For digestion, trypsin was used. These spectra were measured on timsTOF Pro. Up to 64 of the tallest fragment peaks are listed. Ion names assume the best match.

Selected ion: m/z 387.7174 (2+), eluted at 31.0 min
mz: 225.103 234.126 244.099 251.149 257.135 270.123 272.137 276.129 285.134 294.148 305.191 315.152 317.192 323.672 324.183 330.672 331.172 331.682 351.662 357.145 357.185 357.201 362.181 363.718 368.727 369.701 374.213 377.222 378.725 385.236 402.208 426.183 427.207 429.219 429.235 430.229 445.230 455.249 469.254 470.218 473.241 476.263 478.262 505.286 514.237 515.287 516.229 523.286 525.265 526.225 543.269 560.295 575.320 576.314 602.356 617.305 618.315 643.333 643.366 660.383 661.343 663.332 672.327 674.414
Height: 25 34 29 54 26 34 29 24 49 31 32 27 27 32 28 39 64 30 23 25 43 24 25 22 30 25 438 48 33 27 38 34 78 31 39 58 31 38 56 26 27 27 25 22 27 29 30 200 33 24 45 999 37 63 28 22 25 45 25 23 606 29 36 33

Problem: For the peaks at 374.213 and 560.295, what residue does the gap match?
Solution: Spacing 186.082 -> tryptophan (W), residue mass 186.079.

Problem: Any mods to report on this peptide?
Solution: No, none to report.

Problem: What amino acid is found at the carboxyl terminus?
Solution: Arginine (R).

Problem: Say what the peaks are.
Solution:
317.192,y3 +AAR
374.213,y4 +G
560.295,y5 +W
661.343,y6 +T
331.172,y6^2+
357.185,y4-NH3
543.269,y5-NH3
272.137,y5-NH3^2+
643.333,y6-H2O

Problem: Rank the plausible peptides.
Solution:
  LTWGAAR (strong)

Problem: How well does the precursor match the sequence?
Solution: Theoretical m/z = 387.7165, thus error = +2.4 ppm.

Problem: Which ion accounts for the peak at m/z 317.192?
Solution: Ion y3 is the peak at m/z 317.192: the last 3 residues (AAR), charge 1+.

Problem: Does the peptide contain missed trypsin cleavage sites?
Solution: Missed sites: 0.